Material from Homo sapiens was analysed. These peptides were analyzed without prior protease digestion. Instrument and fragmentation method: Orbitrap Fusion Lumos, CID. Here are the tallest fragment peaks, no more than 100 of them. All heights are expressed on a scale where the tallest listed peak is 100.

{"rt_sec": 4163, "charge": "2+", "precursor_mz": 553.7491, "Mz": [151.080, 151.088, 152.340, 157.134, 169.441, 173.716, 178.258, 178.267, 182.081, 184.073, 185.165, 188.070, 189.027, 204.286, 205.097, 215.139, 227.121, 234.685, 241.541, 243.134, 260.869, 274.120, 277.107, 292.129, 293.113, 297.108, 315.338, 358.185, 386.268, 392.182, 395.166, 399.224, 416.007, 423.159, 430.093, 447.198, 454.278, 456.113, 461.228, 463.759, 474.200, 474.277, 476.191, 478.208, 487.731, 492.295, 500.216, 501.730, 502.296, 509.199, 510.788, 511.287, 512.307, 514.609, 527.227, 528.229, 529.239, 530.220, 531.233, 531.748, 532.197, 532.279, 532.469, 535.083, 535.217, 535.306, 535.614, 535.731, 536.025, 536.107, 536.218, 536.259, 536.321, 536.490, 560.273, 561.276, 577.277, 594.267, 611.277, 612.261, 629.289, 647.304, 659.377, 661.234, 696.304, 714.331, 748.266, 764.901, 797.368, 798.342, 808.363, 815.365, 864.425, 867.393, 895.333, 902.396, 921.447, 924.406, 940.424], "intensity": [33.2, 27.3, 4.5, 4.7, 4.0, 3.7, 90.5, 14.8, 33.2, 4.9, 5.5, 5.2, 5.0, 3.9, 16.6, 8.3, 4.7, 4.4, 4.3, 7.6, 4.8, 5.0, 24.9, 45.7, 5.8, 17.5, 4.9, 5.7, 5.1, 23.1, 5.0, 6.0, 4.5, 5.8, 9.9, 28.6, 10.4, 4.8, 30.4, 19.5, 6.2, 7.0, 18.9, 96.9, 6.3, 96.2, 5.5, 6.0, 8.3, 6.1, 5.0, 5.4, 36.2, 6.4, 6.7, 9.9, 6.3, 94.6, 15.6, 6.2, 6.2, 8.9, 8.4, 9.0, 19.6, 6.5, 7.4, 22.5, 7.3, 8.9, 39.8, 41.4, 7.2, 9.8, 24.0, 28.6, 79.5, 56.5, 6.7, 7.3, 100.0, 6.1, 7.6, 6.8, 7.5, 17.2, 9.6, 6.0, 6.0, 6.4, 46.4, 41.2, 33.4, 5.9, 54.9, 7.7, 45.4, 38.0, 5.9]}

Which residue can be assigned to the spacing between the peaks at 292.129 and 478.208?
The separation is 186.079, consistent with tryptophan (W) at residue mass 186.079.

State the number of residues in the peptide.
9 residues in total.

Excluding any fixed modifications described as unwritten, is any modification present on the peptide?
Nope.

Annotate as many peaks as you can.
* 205.10 = y1
* 292.13 = y2
* 478.21 = y3
* 577.28 = y4
* 530.22 = b5
* 629.29 = b6
* 815.37 = b7
* 902.40 = b8
* 274.12 = y2-H2O
* 611.28 = b6-H2O
* 612.26 = b6-NH3
* 798.34 = b7-NH3

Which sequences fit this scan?
TENGQVWSW
ID confidence: almost certain
Alternatives: none
Looks chimeric with: ALIDVFHQY (2+, m/z 553.29): y1 182.08, y3 447.20, b5 512.31, y4 594.27, b6 659.38, y6 808.36, y7 921.45